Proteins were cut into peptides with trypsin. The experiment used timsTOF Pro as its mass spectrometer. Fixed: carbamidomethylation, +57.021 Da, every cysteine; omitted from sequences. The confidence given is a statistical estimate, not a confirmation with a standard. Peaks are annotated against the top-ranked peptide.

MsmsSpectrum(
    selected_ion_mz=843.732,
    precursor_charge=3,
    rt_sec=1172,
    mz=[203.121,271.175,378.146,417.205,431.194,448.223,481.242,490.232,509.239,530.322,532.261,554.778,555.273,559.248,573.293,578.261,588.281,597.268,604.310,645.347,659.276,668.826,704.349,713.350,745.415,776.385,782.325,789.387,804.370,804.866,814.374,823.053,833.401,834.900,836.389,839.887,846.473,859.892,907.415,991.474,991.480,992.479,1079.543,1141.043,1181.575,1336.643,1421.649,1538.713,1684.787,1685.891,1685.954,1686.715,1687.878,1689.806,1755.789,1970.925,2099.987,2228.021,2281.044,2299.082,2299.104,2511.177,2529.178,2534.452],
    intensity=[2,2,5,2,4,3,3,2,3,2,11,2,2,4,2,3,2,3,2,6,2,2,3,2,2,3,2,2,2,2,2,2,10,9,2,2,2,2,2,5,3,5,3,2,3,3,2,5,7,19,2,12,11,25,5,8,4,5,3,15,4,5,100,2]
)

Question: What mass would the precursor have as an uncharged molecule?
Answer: 2528.174 Da, the result of (m/z minus 1.00728) times 3.

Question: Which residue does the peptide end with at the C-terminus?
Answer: Arginine (R)

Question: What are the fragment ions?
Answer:
532.261 y4
645.347 y5
776.385 y6
833.401 y7
417.205 y7(2+)
991.480 y9
597.268 y11(2+)
1421.649 y13
836.389 y15(2+)
1970.925 y18
2228.021 y20
2299.082 y21
431.194 b4
559.248 b5
554.778 b10(2+)
604.310 b11(2+)
1336.643 b12
668.826 b12(2+)
1538.713 b14
2281.044 y21-H2O
1141.043 y21-H2O(2+)
804.370 b15-H2O(2+)
804.866 b15-NH3(2+)
839.887 b16-H2O(2+)
203.121 a2
2529.178 p

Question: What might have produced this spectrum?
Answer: MVAEQGLEHLVESDSAGMIGYHR (confidence 99%)

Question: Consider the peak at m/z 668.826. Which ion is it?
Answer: At m/z 668.826 the ion is b12(2+), which denotes the first 12 residues (MVAEQGLEHLVE), charge 2+.

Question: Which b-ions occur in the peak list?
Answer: b4, b5, b10, b11, b12 and b14.

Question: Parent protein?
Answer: Protein tyrosine phosphatase (Amuc_0736, B2UQ37), residues 30 to 52.

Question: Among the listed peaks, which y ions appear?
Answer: y4, y5, y6, y7, y9, y11, y13, y15, y18, y20 and y21.